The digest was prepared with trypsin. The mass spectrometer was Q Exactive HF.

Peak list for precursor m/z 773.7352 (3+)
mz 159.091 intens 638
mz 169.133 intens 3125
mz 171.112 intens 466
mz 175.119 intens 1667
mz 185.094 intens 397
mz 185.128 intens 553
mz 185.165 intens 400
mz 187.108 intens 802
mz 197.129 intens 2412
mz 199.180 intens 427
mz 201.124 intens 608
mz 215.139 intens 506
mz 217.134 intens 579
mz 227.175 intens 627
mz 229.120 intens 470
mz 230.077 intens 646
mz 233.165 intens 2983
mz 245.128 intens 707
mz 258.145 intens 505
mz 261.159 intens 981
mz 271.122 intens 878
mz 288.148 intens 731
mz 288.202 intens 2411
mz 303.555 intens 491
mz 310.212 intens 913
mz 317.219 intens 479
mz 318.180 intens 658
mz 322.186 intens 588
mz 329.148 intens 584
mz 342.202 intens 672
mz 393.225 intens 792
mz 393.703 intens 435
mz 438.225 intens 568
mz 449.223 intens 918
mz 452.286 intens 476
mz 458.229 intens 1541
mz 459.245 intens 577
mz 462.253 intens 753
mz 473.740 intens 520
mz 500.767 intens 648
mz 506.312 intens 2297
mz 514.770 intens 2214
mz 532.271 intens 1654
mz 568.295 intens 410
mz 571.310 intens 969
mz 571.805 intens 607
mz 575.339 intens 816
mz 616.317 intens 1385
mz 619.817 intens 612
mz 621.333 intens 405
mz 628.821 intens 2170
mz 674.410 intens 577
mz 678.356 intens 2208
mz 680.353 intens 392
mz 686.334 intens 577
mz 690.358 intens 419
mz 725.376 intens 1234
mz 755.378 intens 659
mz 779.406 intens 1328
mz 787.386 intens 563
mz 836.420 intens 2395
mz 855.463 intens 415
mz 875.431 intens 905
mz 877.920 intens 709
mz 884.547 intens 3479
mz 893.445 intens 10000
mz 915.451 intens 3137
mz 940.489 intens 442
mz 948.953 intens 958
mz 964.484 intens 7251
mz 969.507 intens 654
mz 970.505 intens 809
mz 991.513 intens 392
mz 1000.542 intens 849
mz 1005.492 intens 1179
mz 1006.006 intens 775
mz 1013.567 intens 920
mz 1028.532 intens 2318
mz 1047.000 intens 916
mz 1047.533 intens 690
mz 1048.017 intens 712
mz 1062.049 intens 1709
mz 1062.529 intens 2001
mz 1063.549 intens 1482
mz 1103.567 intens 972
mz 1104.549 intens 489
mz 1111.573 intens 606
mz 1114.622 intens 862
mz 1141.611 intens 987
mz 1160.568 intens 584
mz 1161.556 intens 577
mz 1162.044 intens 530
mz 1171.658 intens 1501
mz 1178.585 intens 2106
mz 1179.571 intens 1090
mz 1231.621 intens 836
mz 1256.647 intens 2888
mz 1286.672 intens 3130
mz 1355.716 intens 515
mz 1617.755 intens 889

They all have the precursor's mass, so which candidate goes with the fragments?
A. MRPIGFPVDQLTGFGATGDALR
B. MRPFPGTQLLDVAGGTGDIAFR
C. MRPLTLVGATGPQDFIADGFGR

Answer: B (MRPFPGTQLLDVAGGTGDIAFR). Ion matches (b and y): 6 for A, 25 for B and 2 for C.

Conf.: 0.99
Matched peaks: internal VA at 171.112, y1 at 175.119, internal IA at 185.128, internal LL-CO at 199.180, internal LD-CO at 201.124, internal PF-CO at 217.134, internal LL at 227.175, internal LD at 229.120, internal PF at 245.128, b2-NH3 at 271.122, b2 at 288.148, y2 at 322.186, internal LLD at 342.202, y3 at 393.225, y9-H2O 2+ at 438.225, b8-H2O 2+ at 449.223, b8 2+ at 458.229, y10-H2O 2+ at 473.740, y4 at 506.312, b9 2+ at 514.770, b4 at 532.271, b10 2+ at 571.310, b11-H2O 2+ at 619.817, y5 at 621.333, b11 2+ at 628.821, y6 at 678.356, b6 at 686.334, y7 at 779.406, b7 at 787.386, y8 at 836.420, y9-H2O at 875.431, y9 at 893.445, b8 at 915.451, y10 at 964.484, a9 at 1000.542, b9 at 1028.532, y11 at 1063.549, b10 at 1141.611, y12-H2O at 1160.568, y12-NH3 at 1161.556, y12 at 1178.585, b11 at 1256.647, b12 at 1355.716